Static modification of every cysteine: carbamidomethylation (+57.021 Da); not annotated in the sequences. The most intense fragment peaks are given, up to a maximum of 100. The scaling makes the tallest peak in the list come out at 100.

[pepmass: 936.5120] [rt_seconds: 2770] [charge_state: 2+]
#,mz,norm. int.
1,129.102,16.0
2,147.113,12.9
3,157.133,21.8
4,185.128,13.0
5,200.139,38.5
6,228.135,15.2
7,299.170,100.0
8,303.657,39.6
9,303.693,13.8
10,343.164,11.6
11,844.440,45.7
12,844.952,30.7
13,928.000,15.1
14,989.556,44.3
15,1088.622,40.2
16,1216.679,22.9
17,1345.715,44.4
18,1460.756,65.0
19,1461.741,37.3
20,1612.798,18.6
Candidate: AINIDEQVETLRTELK (0.99)
PTMs: none | Monoisotopic mass: 1871.0000 Da | Matched intensity: 79% | Bonds covered: 9 of 15 | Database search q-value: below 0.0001 | Precursor neutral mass: 1871.009 Da
Fragment ions: {"129.102": "y(1)-H2O", "147.113": "y(1)", "157.133": "a(2)", "185.128": "b(2)", "200.139": "internal IN-CO", "228.135": "internal IN", "299.170": "b(3)", "844.440": "y(14)^2+", "928.000": "precursor-NH3^2+", "989.556": "y(8)", "1088.622": "y(9)", "1216.679": "y(10)", "1345.715": "y(11)", "1460.756": "y(12)", "1612.798": "b(14)"}

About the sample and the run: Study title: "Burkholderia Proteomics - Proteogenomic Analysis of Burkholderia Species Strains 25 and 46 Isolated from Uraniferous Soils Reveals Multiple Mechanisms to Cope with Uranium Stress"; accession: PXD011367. The sample was taken from Burkholderia sp. H5.7(2011). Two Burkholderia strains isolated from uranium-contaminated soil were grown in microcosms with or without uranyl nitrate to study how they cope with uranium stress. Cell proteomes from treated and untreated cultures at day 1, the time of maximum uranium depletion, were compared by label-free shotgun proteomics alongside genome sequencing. The enzyme used for digestion was trypsin. Tandem mass spectra were obtained on Q Exactive.